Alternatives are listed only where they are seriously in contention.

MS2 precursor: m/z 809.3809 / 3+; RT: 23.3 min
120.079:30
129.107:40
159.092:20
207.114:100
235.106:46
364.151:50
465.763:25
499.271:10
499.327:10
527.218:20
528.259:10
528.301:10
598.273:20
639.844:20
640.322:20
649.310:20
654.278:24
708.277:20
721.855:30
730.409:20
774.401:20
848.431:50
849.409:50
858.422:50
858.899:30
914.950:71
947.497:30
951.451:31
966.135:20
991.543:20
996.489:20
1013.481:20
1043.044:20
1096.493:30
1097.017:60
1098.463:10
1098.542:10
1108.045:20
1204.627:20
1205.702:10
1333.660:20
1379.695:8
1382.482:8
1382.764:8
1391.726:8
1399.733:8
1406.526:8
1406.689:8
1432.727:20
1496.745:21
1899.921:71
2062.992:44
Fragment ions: {"774.401": "y6", "640.322": "y10++", "721.855": "y11++ +Y", "914.950": "y15++", "1899.921": "y16 +A", "2062.992": "y17 +Y", "235.106": "b2 +SF", "364.151": "b3 +E", "527.218": "b4 +Y", "849.409": "y14-H2O++", "207.114": "a2", "120.079": "imm. F"}
Shortlist:
- SFEYAITGDYAYRDQLETQR (very likely)
Formula: C107H156N28O37
Calculated mass: 2425.1186 Da
Precursor mass error: +0.9 ppm
Cleavages seen: 7 of 19
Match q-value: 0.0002
Neutral mass: 2425.121 Da
Order not fixed by the main ion series: S1-F2, I6-D9, A11-D14, Q15-R20

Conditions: Experimental condition: organism: Schwanniomyces etchellsii; strain: CECT 11406; material: yeast cells. Protease: trypsin. Data were collected on TripleTOF 6600+.